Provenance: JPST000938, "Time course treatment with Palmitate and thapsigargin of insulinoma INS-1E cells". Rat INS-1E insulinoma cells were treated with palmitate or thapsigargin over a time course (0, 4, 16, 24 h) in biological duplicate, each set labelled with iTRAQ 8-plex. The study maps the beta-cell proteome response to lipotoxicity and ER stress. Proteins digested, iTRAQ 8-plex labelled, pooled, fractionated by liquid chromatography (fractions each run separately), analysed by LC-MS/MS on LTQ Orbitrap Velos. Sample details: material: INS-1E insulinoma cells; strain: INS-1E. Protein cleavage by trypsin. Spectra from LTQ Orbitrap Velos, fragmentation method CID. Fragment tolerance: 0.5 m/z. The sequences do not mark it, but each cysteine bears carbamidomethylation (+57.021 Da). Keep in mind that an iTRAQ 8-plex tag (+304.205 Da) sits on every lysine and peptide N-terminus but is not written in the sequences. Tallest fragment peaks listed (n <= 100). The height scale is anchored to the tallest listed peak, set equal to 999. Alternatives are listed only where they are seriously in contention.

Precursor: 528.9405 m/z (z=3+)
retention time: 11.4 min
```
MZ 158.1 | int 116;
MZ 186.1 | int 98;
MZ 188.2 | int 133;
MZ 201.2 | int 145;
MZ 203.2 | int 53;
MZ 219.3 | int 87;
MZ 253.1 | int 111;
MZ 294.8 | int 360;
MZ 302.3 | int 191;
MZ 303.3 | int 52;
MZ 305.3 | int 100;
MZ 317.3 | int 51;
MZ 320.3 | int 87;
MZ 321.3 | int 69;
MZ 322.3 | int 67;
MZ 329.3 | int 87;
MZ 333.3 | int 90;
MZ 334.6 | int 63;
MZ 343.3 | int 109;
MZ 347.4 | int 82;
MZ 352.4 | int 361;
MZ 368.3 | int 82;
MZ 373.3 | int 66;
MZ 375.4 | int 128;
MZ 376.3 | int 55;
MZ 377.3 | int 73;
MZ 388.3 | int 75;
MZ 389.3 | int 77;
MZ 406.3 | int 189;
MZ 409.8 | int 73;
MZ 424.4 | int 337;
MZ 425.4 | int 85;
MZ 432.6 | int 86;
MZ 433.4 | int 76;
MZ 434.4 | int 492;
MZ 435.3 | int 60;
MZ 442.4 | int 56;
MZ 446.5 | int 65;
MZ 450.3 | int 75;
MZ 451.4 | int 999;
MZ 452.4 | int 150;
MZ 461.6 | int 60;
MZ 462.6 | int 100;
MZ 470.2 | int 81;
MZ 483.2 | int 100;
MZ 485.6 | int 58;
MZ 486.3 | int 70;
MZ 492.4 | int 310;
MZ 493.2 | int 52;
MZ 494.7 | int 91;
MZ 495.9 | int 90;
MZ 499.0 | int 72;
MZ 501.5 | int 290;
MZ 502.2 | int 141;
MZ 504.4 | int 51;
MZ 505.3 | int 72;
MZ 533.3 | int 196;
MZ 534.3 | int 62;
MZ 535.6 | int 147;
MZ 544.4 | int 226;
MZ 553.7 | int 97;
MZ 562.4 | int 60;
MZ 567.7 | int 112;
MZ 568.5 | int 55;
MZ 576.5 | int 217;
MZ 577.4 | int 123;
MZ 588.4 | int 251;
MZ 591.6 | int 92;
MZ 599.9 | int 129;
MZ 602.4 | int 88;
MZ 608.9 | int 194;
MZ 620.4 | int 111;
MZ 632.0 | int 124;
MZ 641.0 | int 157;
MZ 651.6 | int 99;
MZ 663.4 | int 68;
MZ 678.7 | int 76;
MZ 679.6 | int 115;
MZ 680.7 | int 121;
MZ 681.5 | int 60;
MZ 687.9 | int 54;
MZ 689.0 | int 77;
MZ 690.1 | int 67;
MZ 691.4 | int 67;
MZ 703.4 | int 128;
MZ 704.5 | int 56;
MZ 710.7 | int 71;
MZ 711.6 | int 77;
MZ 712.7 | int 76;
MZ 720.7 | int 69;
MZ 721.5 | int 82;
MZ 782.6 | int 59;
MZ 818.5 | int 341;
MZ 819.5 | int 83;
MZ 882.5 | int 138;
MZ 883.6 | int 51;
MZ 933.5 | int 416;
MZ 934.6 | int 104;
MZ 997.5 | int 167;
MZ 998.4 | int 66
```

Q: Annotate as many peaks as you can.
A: y1 (451.4), y2 (588.4), y2^2 (294.8), y3 (703.4), y3^2 (352.4), y4 (818.5), y4^2 (409.8), y5^2 (483.2), y7^2 (576.5), b1 (434.4), b2 (533.3), b3 (620.4), b5 (882.5), b6 (997.5), b3-H2O (602.4), b4-H2O^2 (375.4), a1 (406.3), a2 (505.3), b1 13C (435.3), y1 13C (452.4), b2 13C (534.3), y3 13C (704.5), y4 13C (819.5), b5 13C (883.6), b6 13C (998.4)

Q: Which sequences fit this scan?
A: EVSM(ox)DDHK - very high, 99%

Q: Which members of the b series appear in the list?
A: b1, b2, b3, b5 and b6.